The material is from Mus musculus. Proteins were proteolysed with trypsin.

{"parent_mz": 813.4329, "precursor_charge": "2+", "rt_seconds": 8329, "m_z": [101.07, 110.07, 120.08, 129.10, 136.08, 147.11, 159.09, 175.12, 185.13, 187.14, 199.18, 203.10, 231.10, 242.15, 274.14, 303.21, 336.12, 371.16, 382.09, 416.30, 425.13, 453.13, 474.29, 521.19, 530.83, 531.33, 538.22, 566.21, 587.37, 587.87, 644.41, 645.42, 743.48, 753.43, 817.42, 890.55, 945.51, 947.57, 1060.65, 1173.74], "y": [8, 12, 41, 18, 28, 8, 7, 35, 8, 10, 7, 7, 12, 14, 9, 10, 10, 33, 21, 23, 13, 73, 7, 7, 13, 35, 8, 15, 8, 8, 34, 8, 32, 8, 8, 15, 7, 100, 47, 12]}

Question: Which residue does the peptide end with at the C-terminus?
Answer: That is arginine (R).

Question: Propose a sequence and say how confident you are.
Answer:
- TEC[Trioxidation]ALLGFVLDLKR (very likely)

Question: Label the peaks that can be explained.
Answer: y1 = 175.12, y2 = 303.21, y3 = 416.30, y4 = 531.33, y5 = 644.41, y6 = 743.48, y7 = 890.55, y8 = 947.57, y8^2 = 474.29, y9 = 1060.65, y9^2 = 530.83, y10 = 1173.74, y10^2 = 587.37, b2 = 231.10, b3 = 382.09, b4 = 453.13, b5 = 566.21, a2 = 203.10, a4 = 425.13, a5 = 538.22, int. AL = 185.13, int. C[Trioxidation]AL = 336.12, imm(F) = 120.08, y10^2 M+1 = 587.87

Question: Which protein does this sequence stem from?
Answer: Calcium-transporting ATPase (Atp2b3, Q0VF55), residues 543 to 556.

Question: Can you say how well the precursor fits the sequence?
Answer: A theoretical m/z of 813.4320 puts the error at +1.1 ppm.

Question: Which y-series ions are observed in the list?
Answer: y1, y2, y3, y4, y5, y6, y7, y8, y9 and y10.